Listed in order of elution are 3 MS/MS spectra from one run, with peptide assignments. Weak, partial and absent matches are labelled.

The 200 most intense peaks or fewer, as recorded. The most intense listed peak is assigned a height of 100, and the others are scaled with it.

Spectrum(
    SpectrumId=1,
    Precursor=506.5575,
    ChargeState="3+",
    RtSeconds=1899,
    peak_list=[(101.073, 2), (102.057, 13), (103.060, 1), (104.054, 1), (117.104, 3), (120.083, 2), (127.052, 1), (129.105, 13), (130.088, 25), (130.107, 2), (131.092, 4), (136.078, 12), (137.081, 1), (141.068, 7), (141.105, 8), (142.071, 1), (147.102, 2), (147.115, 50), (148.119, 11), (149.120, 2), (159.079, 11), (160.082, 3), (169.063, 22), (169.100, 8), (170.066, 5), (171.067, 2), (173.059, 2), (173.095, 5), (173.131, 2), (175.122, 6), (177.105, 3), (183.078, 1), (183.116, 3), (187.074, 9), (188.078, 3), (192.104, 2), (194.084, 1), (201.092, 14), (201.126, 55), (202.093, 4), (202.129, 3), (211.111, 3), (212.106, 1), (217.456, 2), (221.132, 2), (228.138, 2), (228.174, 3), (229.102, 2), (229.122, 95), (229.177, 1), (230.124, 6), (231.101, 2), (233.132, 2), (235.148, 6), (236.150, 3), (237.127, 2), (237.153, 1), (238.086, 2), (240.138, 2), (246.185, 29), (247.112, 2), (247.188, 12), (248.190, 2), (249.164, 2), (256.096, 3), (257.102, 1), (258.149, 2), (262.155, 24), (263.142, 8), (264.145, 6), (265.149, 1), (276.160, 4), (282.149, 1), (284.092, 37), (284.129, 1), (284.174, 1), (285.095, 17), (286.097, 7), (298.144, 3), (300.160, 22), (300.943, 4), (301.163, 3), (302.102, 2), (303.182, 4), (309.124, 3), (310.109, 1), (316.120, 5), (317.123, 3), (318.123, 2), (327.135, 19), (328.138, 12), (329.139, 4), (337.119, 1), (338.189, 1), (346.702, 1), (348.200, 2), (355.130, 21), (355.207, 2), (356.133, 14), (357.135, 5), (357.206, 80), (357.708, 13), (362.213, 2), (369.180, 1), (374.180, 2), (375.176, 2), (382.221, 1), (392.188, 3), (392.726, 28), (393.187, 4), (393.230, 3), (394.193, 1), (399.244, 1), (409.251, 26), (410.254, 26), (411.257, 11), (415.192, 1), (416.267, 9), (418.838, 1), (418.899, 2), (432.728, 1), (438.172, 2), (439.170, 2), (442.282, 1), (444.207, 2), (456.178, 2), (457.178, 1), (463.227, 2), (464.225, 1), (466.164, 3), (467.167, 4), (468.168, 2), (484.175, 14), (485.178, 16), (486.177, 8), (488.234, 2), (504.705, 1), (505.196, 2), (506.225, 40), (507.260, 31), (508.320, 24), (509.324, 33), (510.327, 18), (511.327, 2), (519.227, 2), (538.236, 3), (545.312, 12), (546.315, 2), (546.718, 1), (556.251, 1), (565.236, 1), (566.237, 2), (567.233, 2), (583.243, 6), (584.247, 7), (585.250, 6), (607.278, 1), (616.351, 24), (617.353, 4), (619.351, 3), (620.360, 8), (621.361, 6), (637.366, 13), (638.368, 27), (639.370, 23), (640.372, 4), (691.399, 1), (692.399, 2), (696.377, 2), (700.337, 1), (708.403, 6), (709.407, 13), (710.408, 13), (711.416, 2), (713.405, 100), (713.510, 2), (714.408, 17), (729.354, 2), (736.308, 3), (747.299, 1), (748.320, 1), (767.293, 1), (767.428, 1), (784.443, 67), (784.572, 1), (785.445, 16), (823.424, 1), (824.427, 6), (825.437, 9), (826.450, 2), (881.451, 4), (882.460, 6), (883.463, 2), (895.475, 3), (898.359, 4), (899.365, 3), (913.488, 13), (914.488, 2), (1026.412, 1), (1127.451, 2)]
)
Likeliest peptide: VQYTQMC[+57.0215]YC[+57.0215]HK, possible, 60%
Fragment matches: y1 = 147.115, y1-NH3 = 130.088, Y immonium = 136.078, y1 M+1 = 148.119, y1-NH3 M+1 = 131.092, b2-NH3 = 211.111, b2 = 228.138, y8 = 1127.451, y3 = 444.207, Y immonium M+1 = 137.081, y5 = 767.293, y7 = 1026.412, y2 = 284.174, M immonium = 104.054

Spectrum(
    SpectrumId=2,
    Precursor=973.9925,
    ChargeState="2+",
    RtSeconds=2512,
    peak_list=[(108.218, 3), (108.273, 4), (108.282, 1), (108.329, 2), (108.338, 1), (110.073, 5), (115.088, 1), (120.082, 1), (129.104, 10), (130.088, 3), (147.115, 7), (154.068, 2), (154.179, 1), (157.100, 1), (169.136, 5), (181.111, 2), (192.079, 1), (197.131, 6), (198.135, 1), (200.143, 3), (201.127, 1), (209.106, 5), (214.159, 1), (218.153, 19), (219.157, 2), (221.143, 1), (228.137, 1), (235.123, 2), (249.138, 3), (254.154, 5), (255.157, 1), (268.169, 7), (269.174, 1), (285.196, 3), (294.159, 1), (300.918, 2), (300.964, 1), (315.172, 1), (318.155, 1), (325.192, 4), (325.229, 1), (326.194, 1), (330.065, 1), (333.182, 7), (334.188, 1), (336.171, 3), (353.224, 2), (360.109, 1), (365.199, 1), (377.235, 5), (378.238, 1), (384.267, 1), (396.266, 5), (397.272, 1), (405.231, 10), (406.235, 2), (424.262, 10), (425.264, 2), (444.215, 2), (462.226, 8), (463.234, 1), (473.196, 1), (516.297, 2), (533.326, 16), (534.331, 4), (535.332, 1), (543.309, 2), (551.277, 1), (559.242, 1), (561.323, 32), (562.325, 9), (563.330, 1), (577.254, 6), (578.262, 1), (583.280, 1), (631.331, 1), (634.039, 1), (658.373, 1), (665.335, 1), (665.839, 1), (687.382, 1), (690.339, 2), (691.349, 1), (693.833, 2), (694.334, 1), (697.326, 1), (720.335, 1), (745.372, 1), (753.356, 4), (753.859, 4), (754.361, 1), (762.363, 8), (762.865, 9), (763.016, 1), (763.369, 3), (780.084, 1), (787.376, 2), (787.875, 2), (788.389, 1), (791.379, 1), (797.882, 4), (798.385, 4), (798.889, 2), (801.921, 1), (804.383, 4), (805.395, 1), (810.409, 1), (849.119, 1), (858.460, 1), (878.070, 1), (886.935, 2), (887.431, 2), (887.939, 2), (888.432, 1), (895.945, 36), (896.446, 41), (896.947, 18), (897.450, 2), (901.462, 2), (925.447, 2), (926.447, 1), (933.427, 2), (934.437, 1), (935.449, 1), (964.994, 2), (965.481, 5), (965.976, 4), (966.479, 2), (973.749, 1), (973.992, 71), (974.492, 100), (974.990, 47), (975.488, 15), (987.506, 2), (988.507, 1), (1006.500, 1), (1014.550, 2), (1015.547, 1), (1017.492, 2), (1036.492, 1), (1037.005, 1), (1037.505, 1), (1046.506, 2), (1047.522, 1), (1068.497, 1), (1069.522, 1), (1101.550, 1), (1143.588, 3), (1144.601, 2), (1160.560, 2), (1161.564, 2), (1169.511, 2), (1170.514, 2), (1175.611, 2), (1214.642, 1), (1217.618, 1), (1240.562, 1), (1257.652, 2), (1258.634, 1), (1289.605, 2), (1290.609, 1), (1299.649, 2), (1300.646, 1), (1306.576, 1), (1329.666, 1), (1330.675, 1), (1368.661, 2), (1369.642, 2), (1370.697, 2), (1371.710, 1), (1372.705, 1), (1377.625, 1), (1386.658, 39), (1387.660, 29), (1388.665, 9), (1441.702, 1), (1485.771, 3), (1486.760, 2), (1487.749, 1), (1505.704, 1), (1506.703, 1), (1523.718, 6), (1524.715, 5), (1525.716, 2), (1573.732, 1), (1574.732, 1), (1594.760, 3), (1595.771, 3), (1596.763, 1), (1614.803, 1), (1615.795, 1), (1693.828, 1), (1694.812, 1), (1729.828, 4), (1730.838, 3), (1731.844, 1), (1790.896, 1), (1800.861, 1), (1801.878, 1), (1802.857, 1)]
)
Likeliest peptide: GVPVAHPENLENLDEDAK, confident, 99%
Molecular formula: C83H131N23O31
Theoretical neutral mass: 1945.9381 Da
Error: +16.6 ppm
Stretches of unproven order: G1-V2
Fragment matches: precursor^2 M+1 = 974.492, precursor^2 = 973.992, precursor^2 M+2 = 974.990, y16^2 M+1 = 896.446, y12 = 1386.658, y16^2 = 895.945, b6 = 561.323, y12 M+1 = 1387.660, y2 = 218.153, y16^2 M+2 = 896.947, a6 = 533.326, precursor^2 M+3 = 975.488, a2 = 129.104, int(PVAH) = 405.231, b5 = 424.262, y12 M+2 = 1388.665, y13^2 M+1 = 762.865, b6 M+1 = 562.325, y4 = 462.226, y13^2 = 762.363, y1 = 147.115, int(PVA) = 268.169, y3 = 333.182, y13 = 1523.718, y5 = 577.254, int(VP) = 197.131, b3 = 254.154, H immonium = 110.073, int(VP-CO) = 169.136, a5 = 396.266, int(AH) = 209.106, y13 M+1 = 1524.715, precursor-NH3^2 = 965.481, y7 = 804.383, y14^2 M+1 = 798.385, precursor-NH3^2 M+1 = 965.976, a6 M+1 = 534.331, y14^2 = 797.882, b16 = 1729.828, y13-H2O^2 = 753.356, y13-H2O^2 M+1 = 753.859, y14 = 1594.760, b16 M+1 = 1730.838, y1-NH3 = 130.088, y13^2 M+2 = 763.369, y14 M+1 = 1595.771, b11 = 1143.588, y2-H2O = 200.143, y10 = 1160.560, y16-NH3^2 = 887.431, y12^2 = 693.833, int(PVAH) M+1 = 406.235, b4 = 353.224, y11 = 1289.605, y8 = 933.427, y12-NH3 = 1369.642, y4-H2O = 444.215, y6 = 690.339, precursor-H2O^2 = 964.994, b6-H2O = 543.309, y16-NH3^2 M+1 = 887.939, int(AH-CO) = 181.111, y16^2 M+3 = 897.450, y13 M+2 = 1525.716, b10 = 1014.550, precursor-NH3^2 M+2 = 966.479, int(HP) = 235.123, b5 M+1 = 425.264, y16-H2O^2 = 886.935, b9 = 901.462, y2 M+1 = 219.157, y9 = 1046.506, y10 M+1 = 1161.564, y14^2 M+2 = 798.889, b15 = 1614.803, a4 = 325.229, y4 M+1 = 463.234, y11 M+1 = 1290.609, b16 M+2 = 1731.844, y13-H2O = 1505.704, y5 M+1 = 578.262, y13-H2O M+1 = 1506.703, y12^2 M+1 = 694.334, b6 M+2 = 563.330, b2 = 157.100, y13-H2O^2 M+2 = 754.361, y8 M+1 = 934.437, b15 M+1 = 1615.795, y6 M+1 = 691.349, b17 M+1 = 1801.878, int(PVA) M+1 = 269.174, int(DED) = 360.109, int(PENLEN) = 697.326, a5 M+1 = 397.272, b17 = 1800.861, y3 M+1 = 334.188, y3-H2O = 315.172, y15 = 1693.828, int(NL) = 228.137, y16-NH3^2 M+2 = 888.432, int(PENLE) = 583.280, b10 M+1 = 1015.547, y14 M+2 = 1596.763, y2-NH3 = 201.127, b3 M+1 = 255.157, int(PVAHPE) = 631.331, int(LDED) = 473.196, b7 = 658.373, y5-H2O = 559.242, a6 M+2 = 535.332, int(VP) M+1 = 198.135, y16 = 1790.896

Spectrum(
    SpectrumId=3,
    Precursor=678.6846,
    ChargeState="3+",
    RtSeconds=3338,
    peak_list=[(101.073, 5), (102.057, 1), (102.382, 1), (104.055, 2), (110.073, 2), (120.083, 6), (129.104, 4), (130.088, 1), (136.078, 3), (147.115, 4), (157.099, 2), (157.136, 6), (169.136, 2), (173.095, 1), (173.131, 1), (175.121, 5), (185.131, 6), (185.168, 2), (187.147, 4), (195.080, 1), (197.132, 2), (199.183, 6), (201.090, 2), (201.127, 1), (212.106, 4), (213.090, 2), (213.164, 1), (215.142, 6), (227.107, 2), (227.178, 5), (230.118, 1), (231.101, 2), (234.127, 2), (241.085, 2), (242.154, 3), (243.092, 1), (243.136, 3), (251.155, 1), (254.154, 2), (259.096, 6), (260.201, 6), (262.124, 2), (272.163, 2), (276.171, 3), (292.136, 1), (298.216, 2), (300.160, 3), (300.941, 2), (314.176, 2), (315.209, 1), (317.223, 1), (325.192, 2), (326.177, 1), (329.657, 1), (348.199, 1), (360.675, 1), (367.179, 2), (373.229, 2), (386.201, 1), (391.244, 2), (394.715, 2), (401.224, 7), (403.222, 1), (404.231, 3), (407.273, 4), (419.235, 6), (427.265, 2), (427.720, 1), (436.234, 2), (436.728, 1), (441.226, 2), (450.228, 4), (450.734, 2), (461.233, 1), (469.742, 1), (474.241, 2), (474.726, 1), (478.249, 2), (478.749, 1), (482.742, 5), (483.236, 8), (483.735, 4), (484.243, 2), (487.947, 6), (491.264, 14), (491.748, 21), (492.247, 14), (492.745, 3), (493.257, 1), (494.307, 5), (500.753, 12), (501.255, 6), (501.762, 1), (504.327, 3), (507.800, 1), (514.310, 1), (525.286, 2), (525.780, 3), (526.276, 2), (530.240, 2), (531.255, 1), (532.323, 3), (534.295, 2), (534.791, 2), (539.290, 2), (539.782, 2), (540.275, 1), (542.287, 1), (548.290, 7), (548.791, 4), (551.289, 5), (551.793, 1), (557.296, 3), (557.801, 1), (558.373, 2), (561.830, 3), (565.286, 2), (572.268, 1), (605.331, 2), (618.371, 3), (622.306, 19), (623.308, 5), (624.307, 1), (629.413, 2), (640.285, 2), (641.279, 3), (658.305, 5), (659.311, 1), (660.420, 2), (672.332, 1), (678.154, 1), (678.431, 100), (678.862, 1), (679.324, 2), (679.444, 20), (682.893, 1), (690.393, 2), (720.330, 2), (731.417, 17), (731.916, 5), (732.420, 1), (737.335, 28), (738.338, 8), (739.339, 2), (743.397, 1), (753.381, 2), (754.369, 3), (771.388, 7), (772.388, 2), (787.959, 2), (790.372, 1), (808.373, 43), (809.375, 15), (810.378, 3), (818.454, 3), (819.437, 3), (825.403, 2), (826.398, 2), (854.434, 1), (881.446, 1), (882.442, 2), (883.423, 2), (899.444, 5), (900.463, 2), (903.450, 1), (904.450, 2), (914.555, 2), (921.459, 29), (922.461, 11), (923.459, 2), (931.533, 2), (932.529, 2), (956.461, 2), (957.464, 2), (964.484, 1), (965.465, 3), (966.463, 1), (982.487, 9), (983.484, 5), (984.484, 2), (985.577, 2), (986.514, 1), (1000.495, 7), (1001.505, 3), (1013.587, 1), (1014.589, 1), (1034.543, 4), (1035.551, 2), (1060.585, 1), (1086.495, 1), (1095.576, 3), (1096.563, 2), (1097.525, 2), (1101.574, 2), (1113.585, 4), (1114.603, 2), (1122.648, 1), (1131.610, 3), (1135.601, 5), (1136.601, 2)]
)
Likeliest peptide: QTHYQLQTLLADMSQTR, confident, 99%
Molecular formula: C86H140N26O29S
Theoretical neutral mass: 2033.0000 Da
Error: +15.7 ppm
Stretches of unproven order: Q1-T2
Fragment matches: y7 = 808.373, y8 = 921.459, y6 = 737.335, b8-H2O^2 = 491.748, y5 = 622.306, y7 M+1 = 809.375, b8-H2O^2 M+1 = 492.247, y4 = 491.264, b8^2 = 500.753, y8 M+1 = 922.461, b8-H2O = 982.487, y6 M+1 = 738.338, b9-H2O^2 = 548.290, b8 = 1000.495, b6 = 771.388, int(LL-CO) = 199.183, int(LA) = 185.131, int(LA-CO) = 157.136, int(TL) = 215.142, b8^2 M+1 = 501.255, b8-H2O M+1 = 983.484, a1 = 101.073, b5 = 658.305, y1 = 175.121, y5 M+1 = 623.308, b7 = 899.444, int(LL) = 227.178, y10 = 1135.601, b7^2 = 450.228, int(TL-CO) = 187.147, b9-H2O^2 M+1 = 548.791, y9 = 1034.543, b9 = 1113.585, b2-H2O = 212.106, y3 = 404.231, int(QL) = 242.154, b5-NH3 = 641.279, b9-H2O = 1095.576, y2 = 276.171, b6-NH3 = 754.369, y7 M+2 = 810.378, b8 M+1 = 1001.505, int(LAD) = 300.160, b8-H2O^2 M+2 = 492.745, Y immonium = 136.078, b9^2 = 557.296, b9-NH3 = 1096.563, int(LLA) = 298.216, H immonium = 110.073, b2-NH3 = 213.090, b6-H2O = 753.381, b4 = 530.240, b6 M+1 = 772.388, y8 M+2 = 923.459, b7-H2O^2 = 441.226, y10 M+1 = 1136.601, b8-H2O M+2 = 984.484, y9 M+1 = 1035.551, y4-NH3 = 474.241, y6 M+2 = 739.339, int(TL-H2O) = 197.132, b10-NH3^2 = 605.331, b3 = 367.179, M immonium = 104.055, b2 = 230.118, b6^2 = 386.201, y5 M+2 = 624.307, b5^2 = 329.657, int(YQ) = 292.136, y8^2 = 461.233, y8-H2O = 903.450, b5 M+1 = 659.311, b7-H2O = 881.446, b9^2 M+1 = 557.801, a6 = 743.397

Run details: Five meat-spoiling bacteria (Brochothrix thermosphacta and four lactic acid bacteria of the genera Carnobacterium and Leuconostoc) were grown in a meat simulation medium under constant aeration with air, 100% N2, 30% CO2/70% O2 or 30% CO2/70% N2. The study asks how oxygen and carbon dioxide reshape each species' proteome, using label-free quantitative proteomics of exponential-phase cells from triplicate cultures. Conditions of this sample: material: bacterial cells; medium: meat simulation medium; time: exponential growth phase. The protease here was trypsin. Measured on Q Exactive HF-X (HCD).